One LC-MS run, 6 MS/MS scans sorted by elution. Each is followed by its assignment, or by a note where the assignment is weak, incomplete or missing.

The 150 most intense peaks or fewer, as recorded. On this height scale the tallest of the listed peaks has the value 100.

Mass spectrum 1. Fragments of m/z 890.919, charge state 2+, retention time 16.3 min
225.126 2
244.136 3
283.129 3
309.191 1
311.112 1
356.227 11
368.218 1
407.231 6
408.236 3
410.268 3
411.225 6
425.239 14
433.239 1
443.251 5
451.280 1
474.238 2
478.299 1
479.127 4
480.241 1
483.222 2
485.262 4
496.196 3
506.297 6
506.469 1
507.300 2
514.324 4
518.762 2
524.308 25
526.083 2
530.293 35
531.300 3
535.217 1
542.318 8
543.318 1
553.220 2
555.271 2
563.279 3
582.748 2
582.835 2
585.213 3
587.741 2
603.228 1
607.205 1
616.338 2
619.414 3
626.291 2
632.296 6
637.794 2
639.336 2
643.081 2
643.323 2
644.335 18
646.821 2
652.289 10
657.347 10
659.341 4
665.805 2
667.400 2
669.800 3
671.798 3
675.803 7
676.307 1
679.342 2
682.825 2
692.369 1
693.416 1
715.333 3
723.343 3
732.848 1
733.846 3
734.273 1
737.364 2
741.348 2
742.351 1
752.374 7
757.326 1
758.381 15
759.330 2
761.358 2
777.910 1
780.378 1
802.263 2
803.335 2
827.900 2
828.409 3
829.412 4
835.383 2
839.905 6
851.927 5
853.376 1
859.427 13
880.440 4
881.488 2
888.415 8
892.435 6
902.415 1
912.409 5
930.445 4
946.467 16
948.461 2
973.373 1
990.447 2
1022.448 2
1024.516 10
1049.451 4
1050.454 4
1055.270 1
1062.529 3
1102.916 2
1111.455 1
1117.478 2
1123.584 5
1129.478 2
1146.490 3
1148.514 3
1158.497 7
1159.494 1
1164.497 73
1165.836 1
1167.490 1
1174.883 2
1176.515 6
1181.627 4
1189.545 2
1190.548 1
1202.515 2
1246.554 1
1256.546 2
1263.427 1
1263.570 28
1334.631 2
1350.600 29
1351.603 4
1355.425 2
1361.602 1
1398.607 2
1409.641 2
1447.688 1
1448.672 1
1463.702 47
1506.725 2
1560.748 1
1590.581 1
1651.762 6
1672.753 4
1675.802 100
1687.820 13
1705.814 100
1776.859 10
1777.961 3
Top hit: no peptide assigned

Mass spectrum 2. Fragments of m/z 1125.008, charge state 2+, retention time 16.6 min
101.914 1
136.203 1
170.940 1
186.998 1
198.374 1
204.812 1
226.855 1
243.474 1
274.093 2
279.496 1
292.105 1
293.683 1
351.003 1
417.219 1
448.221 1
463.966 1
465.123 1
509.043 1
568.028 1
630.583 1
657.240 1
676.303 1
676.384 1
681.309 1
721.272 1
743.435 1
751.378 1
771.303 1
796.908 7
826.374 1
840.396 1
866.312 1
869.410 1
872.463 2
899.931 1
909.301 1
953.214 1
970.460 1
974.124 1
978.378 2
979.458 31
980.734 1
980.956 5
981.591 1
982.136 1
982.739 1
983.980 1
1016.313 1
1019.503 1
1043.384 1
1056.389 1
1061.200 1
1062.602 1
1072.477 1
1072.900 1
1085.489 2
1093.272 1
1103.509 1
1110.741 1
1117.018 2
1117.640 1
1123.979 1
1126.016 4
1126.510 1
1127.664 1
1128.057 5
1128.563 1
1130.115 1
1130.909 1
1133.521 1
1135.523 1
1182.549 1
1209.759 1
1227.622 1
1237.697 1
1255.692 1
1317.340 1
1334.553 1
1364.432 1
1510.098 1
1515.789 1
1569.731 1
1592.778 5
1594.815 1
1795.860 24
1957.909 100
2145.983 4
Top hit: none found

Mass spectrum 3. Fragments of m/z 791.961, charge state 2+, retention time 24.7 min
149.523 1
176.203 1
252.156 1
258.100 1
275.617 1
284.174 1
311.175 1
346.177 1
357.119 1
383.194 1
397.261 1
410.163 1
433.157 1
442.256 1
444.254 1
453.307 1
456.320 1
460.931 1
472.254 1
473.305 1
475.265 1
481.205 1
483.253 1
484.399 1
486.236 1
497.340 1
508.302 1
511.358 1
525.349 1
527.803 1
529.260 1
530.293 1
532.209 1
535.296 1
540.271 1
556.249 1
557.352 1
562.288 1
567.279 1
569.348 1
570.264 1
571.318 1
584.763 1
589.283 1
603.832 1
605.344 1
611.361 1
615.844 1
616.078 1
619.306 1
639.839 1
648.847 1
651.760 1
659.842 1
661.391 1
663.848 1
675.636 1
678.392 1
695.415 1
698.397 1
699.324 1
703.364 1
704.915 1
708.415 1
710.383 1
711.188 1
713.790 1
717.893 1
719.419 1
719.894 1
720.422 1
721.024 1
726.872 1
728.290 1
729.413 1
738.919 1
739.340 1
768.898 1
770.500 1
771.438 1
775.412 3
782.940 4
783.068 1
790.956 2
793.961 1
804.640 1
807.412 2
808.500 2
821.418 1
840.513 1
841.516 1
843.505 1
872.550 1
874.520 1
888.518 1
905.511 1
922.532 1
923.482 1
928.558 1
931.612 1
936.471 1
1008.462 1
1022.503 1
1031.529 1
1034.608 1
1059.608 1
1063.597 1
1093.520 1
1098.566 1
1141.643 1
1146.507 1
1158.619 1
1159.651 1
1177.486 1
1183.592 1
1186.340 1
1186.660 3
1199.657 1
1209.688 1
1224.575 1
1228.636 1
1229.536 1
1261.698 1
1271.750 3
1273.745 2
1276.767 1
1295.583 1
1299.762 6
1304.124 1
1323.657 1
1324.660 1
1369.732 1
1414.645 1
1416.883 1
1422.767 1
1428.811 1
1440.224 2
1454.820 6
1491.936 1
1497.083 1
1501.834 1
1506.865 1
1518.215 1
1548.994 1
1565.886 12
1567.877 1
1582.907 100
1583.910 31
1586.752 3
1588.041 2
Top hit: RVQLYDLGLQIHK
How sure: 0.55
Other contenders: -
Ions assigned: p at 1582.907 | p 13C at 1583.910 | b11 at 1299.762 | p-H2O²⁺ at 782.940 | b6 at 775.412 | a11 at 1271.750 | b10 at 1186.660 | y7 at 808.500 | y12-H2O²⁺ at 704.915 | y10 at 1199.657 | y6-NH3 at 678.392 | y8-H2O at 905.511 | b12-NH3²⁺ at 710.383 | y9-NH3²⁺ at 535.296 | y3 at 397.261 | y2 at 284.174 | y6 at 695.415

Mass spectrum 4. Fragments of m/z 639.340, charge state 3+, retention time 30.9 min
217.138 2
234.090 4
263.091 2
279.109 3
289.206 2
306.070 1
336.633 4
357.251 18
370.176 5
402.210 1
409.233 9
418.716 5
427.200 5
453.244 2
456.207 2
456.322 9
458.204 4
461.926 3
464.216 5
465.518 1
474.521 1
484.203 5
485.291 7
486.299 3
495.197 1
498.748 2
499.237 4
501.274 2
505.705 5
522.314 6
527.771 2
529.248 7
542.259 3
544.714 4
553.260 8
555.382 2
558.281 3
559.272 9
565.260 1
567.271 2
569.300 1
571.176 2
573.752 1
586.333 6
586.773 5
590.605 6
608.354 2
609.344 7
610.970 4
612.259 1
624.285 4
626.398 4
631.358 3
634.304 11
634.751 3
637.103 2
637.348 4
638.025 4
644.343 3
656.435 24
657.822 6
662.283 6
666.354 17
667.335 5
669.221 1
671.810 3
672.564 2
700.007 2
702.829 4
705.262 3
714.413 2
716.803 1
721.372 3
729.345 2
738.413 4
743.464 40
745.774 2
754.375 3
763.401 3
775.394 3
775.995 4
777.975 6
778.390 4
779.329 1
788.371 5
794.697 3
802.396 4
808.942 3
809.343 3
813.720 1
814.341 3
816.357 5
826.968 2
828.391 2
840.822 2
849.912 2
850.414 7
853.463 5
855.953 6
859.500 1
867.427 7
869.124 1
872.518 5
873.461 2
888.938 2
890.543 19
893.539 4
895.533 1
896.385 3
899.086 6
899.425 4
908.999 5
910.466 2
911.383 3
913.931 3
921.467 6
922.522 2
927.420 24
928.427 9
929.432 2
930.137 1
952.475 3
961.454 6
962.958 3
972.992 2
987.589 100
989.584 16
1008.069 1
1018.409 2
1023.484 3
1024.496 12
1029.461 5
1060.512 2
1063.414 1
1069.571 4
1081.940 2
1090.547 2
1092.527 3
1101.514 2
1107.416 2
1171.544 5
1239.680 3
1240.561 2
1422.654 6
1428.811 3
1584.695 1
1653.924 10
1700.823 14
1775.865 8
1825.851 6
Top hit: none found
Some peaks fit a peptide that may have been co-isolated: TC[Carbamidomethyl]PKPDDLPFSTVVPLK [z=3] - y3 at 357.251 | y6 at 656.435 | y7 at 743.464 | b7 at 814.341 | b8 at 927.420 | y9 at 987.589 | b10 at 1171.544

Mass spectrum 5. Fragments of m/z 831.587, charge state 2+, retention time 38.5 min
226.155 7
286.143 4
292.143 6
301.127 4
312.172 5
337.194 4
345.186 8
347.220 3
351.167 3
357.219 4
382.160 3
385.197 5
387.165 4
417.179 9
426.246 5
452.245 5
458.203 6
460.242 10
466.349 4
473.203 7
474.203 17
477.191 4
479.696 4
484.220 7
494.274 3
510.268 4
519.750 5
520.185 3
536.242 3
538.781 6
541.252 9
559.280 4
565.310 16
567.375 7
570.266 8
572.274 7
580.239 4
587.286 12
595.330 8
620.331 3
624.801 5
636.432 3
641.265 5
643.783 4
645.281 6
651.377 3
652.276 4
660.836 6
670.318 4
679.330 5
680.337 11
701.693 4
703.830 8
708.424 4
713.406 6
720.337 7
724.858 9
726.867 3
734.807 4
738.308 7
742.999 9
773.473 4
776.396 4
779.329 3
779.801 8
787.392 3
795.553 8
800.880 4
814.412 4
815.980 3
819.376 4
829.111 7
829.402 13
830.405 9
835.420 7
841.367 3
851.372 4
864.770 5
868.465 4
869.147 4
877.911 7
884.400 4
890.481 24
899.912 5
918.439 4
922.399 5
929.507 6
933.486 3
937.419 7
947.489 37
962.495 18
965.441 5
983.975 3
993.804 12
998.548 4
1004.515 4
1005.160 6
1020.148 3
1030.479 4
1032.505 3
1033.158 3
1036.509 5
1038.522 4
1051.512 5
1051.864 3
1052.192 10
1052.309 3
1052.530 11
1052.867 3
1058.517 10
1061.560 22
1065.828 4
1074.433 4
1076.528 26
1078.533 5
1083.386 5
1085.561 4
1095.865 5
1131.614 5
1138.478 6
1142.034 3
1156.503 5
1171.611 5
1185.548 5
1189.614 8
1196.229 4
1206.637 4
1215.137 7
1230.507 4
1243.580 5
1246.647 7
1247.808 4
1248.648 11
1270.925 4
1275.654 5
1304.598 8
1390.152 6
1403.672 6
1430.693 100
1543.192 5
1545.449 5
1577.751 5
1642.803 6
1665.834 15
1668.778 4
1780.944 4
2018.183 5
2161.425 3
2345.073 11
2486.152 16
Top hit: no confident match

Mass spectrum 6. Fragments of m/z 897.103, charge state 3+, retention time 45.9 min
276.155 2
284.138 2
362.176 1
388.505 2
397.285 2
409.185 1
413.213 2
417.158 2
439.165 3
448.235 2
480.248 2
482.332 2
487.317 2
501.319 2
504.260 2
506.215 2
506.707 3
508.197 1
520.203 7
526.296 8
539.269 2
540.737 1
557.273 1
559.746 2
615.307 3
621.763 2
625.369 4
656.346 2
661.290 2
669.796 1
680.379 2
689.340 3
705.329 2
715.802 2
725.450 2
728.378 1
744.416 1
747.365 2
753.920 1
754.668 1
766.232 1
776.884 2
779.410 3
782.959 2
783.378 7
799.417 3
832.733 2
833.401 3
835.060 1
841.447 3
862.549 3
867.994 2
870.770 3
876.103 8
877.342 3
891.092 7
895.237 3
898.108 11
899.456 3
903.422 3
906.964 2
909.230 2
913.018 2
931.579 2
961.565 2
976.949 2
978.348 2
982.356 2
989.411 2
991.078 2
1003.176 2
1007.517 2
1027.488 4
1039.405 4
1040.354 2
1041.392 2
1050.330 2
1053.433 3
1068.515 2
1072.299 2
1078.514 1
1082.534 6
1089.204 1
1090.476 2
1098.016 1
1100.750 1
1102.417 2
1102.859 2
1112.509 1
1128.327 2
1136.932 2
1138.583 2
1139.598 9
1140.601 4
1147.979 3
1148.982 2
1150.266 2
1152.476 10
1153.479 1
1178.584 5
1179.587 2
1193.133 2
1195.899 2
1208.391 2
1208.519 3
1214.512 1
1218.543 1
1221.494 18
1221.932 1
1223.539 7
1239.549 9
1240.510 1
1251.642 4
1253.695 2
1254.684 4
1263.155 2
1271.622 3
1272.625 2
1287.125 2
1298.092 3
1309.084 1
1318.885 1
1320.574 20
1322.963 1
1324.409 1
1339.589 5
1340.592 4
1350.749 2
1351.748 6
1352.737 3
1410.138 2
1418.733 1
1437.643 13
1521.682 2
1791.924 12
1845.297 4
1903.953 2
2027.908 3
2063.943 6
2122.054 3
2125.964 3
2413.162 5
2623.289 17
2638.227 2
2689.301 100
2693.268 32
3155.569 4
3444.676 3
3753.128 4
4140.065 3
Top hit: no confident match
Some peaks fit a peptide that may have been co-isolated: RM[Oxidation]PC[Carbamidomethyl]AEDYLSVVLNQLC[Carbamidomethyl]VLHEK [z=3] - y2 at 276.155 | y3 at 413.213 | y4 at 526.296 | y5 at 625.369 | b9 at 1152.476 | y11 at 1352.737 | b12 at 1437.643

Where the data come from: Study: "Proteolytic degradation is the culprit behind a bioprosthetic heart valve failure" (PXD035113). Derived from Homo sapiens. The study asks which factors drive structural valve deterioration of bioprosthetic heart valves fixed with ethylene glycol diglycidyl ether (EGDE) instead of glutaraldehyde. Proteomes of EGDE-treated bioprosthetic valves explanted because of structural valve deterioration were compared with native aortic valves excised for calcific aortic valve disease. Leaflet tissue homogenised in T-PER with protease inhibitors, acetone precipitation, urea, DTT/iodoacetamide, trypsin digestion, C18 ZipTip desalting; nanoUHPLC C18 (Bruker Fifteen column), timsTOF Pro DDA-PASEF, positive mode. The enzyme used for digestion was trypsin.